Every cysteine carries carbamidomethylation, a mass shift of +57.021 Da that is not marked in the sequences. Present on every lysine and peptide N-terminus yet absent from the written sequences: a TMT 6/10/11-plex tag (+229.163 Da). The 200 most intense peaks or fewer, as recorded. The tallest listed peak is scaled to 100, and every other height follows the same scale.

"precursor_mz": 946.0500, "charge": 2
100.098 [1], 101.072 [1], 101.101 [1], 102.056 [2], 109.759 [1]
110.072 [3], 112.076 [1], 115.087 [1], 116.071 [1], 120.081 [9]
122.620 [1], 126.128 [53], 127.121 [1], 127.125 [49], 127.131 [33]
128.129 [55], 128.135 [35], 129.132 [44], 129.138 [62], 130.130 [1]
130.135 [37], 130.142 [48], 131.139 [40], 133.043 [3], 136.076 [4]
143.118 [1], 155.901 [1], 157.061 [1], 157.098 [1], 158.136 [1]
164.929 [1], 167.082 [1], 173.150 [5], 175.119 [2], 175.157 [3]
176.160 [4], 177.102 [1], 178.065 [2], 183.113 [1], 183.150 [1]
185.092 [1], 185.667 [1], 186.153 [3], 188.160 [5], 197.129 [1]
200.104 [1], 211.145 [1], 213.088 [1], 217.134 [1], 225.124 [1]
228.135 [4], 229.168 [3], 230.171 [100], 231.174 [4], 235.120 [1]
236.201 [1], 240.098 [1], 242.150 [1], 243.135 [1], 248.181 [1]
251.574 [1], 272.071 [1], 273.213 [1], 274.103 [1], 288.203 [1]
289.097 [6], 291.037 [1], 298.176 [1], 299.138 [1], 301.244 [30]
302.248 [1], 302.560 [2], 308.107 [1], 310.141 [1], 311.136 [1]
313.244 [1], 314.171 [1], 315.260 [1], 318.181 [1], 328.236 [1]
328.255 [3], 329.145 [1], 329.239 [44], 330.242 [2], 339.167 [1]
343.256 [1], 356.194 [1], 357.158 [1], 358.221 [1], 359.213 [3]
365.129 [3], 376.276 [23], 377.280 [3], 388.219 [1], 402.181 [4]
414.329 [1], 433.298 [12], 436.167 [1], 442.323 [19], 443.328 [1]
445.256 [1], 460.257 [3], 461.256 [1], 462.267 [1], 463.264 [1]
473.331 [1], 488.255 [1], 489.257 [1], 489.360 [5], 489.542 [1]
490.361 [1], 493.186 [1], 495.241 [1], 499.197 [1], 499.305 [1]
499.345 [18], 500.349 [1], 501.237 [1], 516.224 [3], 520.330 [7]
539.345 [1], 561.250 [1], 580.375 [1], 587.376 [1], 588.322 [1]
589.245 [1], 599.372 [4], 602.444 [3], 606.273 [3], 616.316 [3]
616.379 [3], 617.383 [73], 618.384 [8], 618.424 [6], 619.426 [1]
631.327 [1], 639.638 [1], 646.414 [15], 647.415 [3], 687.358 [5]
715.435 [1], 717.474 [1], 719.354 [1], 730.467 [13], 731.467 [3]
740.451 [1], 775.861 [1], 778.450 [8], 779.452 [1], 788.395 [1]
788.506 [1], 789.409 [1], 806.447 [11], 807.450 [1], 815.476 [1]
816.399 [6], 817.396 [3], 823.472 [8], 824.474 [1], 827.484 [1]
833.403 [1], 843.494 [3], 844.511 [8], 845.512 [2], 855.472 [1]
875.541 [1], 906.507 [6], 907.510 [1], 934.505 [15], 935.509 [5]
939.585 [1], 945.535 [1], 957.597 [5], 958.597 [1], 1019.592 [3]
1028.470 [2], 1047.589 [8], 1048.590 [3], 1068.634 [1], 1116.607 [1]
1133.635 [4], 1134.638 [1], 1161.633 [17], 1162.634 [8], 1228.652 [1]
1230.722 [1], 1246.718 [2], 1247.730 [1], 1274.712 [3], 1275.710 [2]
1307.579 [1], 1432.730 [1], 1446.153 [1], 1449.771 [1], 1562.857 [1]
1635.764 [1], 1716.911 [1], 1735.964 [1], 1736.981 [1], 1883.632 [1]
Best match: VLGFCQLNLPSGK
Match confidence: almost certain, 99%
PTMs: only the fixed ones | Molecular formula: C80[13C]8H145N19[15N]2O22S | Precursor mass error: +2.7 ppm | Intensity explained: 86% | Cleavages seen: 12 of 12 | Protein match: Sodium/potassium-transporting ATPase subunit alpha-2 (Atp1a2, Q6PIE5) | Residues: 549-561 | Species: Mus musculus
What each peak is:
376.276 y1 +K
433.298 y2 +G
520.330 y3 +S
617.383 y4 +P
730.467 y5 +L
844.511 y6 +N
957.597 y7 +L
1449.771 y11
1562.857 y12 +L
329.239 b1 +V
442.323 b2 +L
499.345 b3 +G
646.414 b4 +F
806.447 b5 +C
934.505 b6 +Q
1047.589 b7 +L
1161.633 b8 +N
1274.712 b9 +L
599.372 y4-H2O
827.484 y6-NH3
939.585 y7-H2O
1068.634 y8-NH3
1228.652 y9-NH3
301.244 a1
414.329 a2
618.424 a4
778.450 a5
906.507 a6
1019.592 a7
1133.635 a8
1246.718 a9
157.098 internal-PS-CO
167.082 internal-PS-H2O
183.150 internal-LP-CO
185.092 internal-PS
211.145 internal-LP
228.135 internal-LN
242.150 internal-QL
289.097 internal-CQ
298.176 internal-LPS
308.107 internal-FC
318.181 internal-LGF
356.194 internal-QLN
365.129 internal-GFC
402.181 internal-CQL
436.167 internal-FCQ
493.186 internal-GFCQ
516.224 internal-CQLN
101.072 imm. Q
120.081 imm. F
133.043 imm. C(cam)
230.171 tag ion
126.128 reporter ion
127.121 reporter ion
127.125 reporter ion
127.131 reporter ion
128.129 reporter ion
128.135 reporter ion
129.132 reporter ion
129.138 reporter ion
130.130 reporter ion
130.135 reporter ion
130.142 reporter ion
131.139 reporter ion
231.174 tag ion 13C
302.248 a1 13C
330.242 b1 13C
377.280 y1 13C
443.328 b2 13C
500.349 b3 13C
618.384 y4 13C
619.426 a4 13C
647.415 b4 13C
731.467 y5 13C
779.452 a5 13C
807.450 b5 13C
845.512 y6 13C
907.510 a6 13C
935.509 b6 13C
958.597 y7 13C
1048.590 b7 13C
1134.638 a8 13C
1162.634 b8 13C
1247.730 a9 13C
1275.710 b9 13C

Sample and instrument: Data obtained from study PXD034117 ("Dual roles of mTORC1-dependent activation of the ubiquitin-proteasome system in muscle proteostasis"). organism=Mus musculus. Conditions of this sample: material: skeletal muscle. The sample was digested using trypsin. Measurements were performed with Q Exactive HF as the instrument.